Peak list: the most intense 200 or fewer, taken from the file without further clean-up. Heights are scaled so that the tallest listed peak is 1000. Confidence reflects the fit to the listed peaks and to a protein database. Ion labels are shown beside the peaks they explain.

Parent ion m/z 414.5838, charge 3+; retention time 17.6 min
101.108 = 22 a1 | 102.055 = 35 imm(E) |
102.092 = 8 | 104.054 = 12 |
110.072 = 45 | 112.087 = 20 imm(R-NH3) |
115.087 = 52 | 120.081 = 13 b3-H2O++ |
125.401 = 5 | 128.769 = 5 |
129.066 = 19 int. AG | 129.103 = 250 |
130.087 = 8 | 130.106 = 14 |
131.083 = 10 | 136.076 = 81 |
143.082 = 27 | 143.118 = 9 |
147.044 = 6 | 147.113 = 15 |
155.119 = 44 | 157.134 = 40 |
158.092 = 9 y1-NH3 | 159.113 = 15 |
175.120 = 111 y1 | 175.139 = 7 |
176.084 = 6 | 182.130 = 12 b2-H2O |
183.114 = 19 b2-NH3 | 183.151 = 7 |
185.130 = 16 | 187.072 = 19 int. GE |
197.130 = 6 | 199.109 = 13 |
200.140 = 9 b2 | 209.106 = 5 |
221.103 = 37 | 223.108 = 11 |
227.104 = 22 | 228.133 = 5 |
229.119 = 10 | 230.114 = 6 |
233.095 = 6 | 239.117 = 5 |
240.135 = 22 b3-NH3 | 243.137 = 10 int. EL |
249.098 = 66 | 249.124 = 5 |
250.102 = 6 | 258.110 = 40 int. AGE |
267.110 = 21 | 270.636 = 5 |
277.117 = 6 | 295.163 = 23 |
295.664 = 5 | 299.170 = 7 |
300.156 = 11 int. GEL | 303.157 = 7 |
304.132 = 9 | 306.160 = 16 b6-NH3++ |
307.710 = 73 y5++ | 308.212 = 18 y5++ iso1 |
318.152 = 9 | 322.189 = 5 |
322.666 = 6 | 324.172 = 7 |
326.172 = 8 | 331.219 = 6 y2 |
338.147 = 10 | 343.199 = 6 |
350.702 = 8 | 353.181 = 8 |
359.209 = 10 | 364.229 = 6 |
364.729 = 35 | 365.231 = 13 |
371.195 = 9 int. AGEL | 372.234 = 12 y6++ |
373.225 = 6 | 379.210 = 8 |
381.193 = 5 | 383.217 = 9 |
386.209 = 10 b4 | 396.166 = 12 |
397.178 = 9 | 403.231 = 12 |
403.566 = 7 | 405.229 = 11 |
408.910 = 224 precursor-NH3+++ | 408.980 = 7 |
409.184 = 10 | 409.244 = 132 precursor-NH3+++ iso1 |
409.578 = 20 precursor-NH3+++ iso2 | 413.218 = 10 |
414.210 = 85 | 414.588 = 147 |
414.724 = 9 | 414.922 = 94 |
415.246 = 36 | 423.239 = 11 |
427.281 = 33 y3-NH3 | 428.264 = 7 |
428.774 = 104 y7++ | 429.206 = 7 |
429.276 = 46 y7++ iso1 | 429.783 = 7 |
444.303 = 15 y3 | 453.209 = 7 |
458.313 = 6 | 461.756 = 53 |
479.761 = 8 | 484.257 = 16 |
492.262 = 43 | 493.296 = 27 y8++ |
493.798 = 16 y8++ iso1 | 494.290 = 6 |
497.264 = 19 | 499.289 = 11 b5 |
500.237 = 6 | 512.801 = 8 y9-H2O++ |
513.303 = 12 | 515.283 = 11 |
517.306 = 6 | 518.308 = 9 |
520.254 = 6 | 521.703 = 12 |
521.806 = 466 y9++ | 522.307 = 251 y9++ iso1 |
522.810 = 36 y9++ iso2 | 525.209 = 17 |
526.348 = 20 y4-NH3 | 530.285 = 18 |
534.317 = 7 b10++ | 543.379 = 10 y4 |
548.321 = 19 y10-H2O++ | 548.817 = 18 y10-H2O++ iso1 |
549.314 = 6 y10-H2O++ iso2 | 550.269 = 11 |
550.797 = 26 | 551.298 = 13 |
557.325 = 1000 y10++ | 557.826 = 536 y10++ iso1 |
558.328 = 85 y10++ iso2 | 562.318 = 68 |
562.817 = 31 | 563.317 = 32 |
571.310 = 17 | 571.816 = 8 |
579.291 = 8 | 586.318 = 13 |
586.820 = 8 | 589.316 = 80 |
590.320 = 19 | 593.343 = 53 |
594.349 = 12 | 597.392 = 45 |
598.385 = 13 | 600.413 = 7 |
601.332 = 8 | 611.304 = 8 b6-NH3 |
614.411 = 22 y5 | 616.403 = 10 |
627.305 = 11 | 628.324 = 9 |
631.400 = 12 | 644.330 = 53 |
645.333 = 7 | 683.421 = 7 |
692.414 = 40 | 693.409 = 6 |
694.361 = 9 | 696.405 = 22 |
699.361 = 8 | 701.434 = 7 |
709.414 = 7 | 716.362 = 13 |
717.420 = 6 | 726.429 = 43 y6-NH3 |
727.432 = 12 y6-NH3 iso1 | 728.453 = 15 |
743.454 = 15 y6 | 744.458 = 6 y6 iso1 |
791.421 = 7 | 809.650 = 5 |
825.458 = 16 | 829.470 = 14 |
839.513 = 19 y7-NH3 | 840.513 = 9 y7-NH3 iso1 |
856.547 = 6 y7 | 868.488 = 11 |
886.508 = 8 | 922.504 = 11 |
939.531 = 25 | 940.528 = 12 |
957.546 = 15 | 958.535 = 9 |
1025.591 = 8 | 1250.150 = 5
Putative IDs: {"KAGELEAVLRR": "confident"}
Modified residues: none
Chemical formula: C53H96N18O16
Precursor mass error: +3.5 ppm
Matched intensity: 58%
Bond coverage: 10 of 10
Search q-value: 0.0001
Protein: Triosephosphate isomerase (tpiA, A0A4P6HK28)
Residues: 137-147
Neutral mass: 1240.730 Da
Probably co-isolated: YSAPEVLAHEK (3+), giving y1 147.11, y3 413.22, y4 484.26, y6 696.41, y8 922.50

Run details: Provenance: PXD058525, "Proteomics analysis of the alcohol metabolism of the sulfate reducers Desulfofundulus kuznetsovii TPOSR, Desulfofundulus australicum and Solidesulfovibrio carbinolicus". Experimental condition: material: cells; genotype: wild type; treatment: electron donor: methanol; dose: 20 mM; medium: sulfate basal medium with cobalt and vitamin B12; time: mid-exponential phase. The proteins had been digested by trypsin. Setup: Orbitrap Exploris 480, HCD.